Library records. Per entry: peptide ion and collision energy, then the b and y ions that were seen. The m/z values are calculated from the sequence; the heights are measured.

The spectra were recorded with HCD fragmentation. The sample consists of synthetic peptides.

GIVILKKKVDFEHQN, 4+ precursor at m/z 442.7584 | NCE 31
133.061/0.200 (y1)
171.113/0.190 (b2)
261.119/0.120 (y2)
270.181/0.040 (b3)
395.162/0.010 (y6²⁺)
398.178/0.110 (y3)
462.589/0.110 (y11³⁺)
500.284/0.280 (y12³⁺)
508.743/0.020 (y8²⁺)
527.221/0.030 (y4)
533.307/1.000 (y13³⁺)
571.002/0.030 (y14³⁺)
572.791/0.110 (y9²⁺)
636.838/0.270 (y10²⁺)
674.289/0.120 (y5)
693.380/0.760 (y11²⁺)
749.922/0.150 (y12²⁺)
789.316/0.100 (y6)
888.385/0.060 (y7)
1016.480/0.060 (y8)
1144.575/0.050 (y9)

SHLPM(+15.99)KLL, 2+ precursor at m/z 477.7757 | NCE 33
132.102/0.100 (y1)
225.098/1.000 (b2)
245.186/0.100 (y2)
309.188/0.080 (y5²⁺)
338.182/0.460 (b3)
355.686/0.040 (b6²⁺)
373.281/0.070 (y3)
412.228/0.060 (b7²⁺)
434.260/0.040 (y7²⁺)
435.235/0.010 (b4)
520.316/0.020 (y4)
582.270/0.090 (b5)
617.369/0.210 (y5)
710.365/0.060 (b6)
730.453/0.080 (y6)

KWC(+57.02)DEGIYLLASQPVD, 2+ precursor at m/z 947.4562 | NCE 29
233.113/0.070 (y2)
330.166/1.000 (y3)
458.225/0.040 (y4)
526.729/0.040 (b8²⁺)
545.257/0.030 (y5)
583.271/0.140 (b9²⁺)
590.239/0.040 (b4)
639.813/0.080 (b10²⁺)
675.332/0.040 (b11²⁺)
776.303/0.030 (b6)
880.937/0.030 (b15²⁺)
889.387/0.150 (b7)
1052.451/0.140 (b8)
1165.535/0.190 (b9)
1278.619/0.060 (b10)
1349.656/0.050 (b11)
1436.688/0.040 (b12)
1564.746/0.050 (b13)

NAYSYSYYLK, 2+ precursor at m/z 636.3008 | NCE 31
147.113/0.140 (y1)
186.087/0.530 (b2)
260.197/0.160 (y2)
349.151/0.380 (b3)
423.260/0.300 (y3)
436.183/0.030 (b4)
586.324/0.160 (y4)
673.356/0.310 (y5)
836.419/0.390 (y6)
923.451/1.000 (y7)
1086.514/0.840 (y8)
1157.551/0.060 (y9)

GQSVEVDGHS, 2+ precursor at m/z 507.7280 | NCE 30
186.087/0.680 (b2)
243.109/0.100 (y2)
273.119/0.200 (b3)
300.130/0.160 (y3)
415.157/0.270 (y4)
514.226/0.280 (y5)
643.268/0.530 (y6)
742.337/0.330 (y7)
829.369/1.000 (y8)

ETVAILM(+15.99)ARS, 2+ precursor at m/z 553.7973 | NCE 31
106.050/0.010 (y1)
231.098/0.160 (b2)
262.151/0.040 (y2)
297.157/0.040 (y5²⁺)
330.166/0.130 (b3)
333.188/0.100 (y3)
353.699/0.080 (y6²⁺)
389.218/0.040 (y7²⁺)
401.203/0.190 (b4)
438.752/0.050 (y8²⁺)
480.223/0.300 (y4)
514.287/0.040 (b5)
593.308/1.000 (y5)
706.392/0.570 (y6)
777.429/0.710 (y7)
876.497/0.210 (y8)

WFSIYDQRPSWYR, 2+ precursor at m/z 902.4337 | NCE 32
175.119/0.150 (y1)
334.155/0.080 (b2)
338.182/0.020 (y2)
421.187/0.090 (b3)
496.757/1.000 (y7²⁺)
554.270/0.020 (y8²⁺)
635.802/0.020 (y9²⁺)
692.344/0.030 (y10²⁺)
708.346/0.200 (y5)
735.860/0.050 (y11²⁺)
809.394/0.030 (y12²⁺)
812.361/0.060 (b6)
992.506/0.130 (y7)
1096.521/0.060 (b8)
1629.749/0.020 (b12)

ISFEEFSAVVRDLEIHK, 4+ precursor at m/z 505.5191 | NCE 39
147.113/0.440 (y1)
201.123/0.320 (b2)
284.172/1.000 (y2)
348.192/0.070 (b3)
397.256/0.290 (y3)
455.759/0.030 (y7²⁺)
477.234/0.180 (b4)
505.293/0.480 (y8²⁺)
526.298/0.200 (y4)
554.827/0.470 (y9²⁺)
590.346/0.540 (y10²⁺)
606.277/0.130 (b5)
633.862/0.660 (y11²⁺)
639.382/0.080 (y5)
707.396/0.130 (y12²⁺)
753.345/0.040 (b6)
771.917/0.120 (y13²⁺)
836.439/0.110 (y14²⁺)
910.510/0.040 (y7)
1009.579/0.040 (y8)
1266.716/0.040 (y11)